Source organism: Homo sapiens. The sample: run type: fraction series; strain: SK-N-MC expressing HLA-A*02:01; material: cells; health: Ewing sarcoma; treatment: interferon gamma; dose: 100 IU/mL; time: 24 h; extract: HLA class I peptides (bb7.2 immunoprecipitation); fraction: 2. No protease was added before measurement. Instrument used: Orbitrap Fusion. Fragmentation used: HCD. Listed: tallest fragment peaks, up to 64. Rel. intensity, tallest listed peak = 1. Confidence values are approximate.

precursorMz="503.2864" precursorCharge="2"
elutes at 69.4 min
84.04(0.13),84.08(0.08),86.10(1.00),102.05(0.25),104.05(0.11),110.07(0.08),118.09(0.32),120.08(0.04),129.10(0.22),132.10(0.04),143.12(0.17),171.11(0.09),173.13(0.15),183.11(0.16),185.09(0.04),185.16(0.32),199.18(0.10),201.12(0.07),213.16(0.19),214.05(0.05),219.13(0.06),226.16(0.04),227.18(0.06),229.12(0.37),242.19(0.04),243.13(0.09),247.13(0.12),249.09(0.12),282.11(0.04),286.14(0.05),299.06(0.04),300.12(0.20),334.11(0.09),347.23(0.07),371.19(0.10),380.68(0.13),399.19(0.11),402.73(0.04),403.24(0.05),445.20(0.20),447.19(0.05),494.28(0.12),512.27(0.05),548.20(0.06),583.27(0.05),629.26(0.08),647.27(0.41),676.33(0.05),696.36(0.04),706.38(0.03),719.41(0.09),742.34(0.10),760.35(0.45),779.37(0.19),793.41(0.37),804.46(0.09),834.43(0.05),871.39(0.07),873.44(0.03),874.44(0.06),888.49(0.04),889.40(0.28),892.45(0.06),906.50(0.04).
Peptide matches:
* VLSDMLKTV (near certain, 99%)
Mods: none
Formula: C44H80N10O14S
Monoisotopic mass: 1004.5576 Da
Precursor error: +0.6 ppm
Bonds covered: 6 of 8
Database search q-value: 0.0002
Protein match: eEF1A lysine and N-terminal methyltransferase (METTL13, Q8N6R0)
Species: Homo sapiens
Measured neutral mass: 1004.558 Da
Peak labels: 86.10 imm. L/I; 793.41 y7; 185.16 a2; 118.09 y1; 213.16 b2; 494.28 precursor-H2O 2+; 104.05 imm. M; 334.11 int(SDM); 84.08 imm. K-NH3; 201.12 y2-H2O; 347.23 y3; 219.13 y2; 447.19 int(LSDM); 888.49 b8; 906.50 y8; 706.38 y6
Probable second peptide in the scan: TM(ox)PSDVLEV [z=2] - 247.13 y2; 249.09 b2; 548.20 b5; 647.27 b6; 760.35 b7; 889.40 b8